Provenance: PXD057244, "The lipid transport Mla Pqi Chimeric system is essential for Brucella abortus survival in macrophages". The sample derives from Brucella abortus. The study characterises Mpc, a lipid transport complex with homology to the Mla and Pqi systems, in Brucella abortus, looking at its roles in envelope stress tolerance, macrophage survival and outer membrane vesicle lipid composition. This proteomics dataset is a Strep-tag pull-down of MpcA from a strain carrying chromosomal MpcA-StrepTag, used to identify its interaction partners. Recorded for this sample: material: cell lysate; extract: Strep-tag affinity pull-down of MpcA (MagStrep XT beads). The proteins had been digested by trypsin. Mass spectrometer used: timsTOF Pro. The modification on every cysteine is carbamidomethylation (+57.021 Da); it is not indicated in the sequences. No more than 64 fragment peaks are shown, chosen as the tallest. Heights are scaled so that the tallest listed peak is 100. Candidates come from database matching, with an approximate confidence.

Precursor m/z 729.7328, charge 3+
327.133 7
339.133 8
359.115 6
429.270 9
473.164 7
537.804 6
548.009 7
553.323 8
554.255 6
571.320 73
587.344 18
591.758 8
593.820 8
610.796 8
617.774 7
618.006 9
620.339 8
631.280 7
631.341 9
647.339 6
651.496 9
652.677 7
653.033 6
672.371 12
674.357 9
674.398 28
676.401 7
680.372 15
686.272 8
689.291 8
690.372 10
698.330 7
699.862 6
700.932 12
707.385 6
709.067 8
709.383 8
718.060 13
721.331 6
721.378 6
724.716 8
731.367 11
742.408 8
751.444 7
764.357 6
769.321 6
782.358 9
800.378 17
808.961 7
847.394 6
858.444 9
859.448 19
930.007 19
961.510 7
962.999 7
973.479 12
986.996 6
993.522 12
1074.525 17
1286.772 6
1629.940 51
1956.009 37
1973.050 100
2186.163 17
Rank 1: TLNDNETLLVQSGKPVGVFR
ID confidence: 90%
Modifications: none
Theoretical neutral mass: 2186.1695 Da
Precursor error: +3.2 ppm
Explained intensity: 34%
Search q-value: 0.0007
From protein: Urocanate hydratase (hutU, Q579F0)
Organism: Brucella abortus
Measured neutral mass: 2186.177 Da
Residues whose order the peaks leave open: T1-L2, D4-N5, E6-L8, Q11-K14, P15-R20
Annotated peaks:
- NDNE internal, 473.164
- y10(2+), 537.804
- y11(2+), 587.344
- y17(3+), 620.339
- y6, 674.398
- y17(2+), 930.007
- y12, 1286.772
- y15, 1629.940
- y18-17, 1956.009
- y18, 1973.050
Probably mixed in: GYYTDWTPLEGR, 2+, precursor 729.34. Ions: y5 571.320, y6 672.371, y7 858.444, y8 973.479, y9 1074.525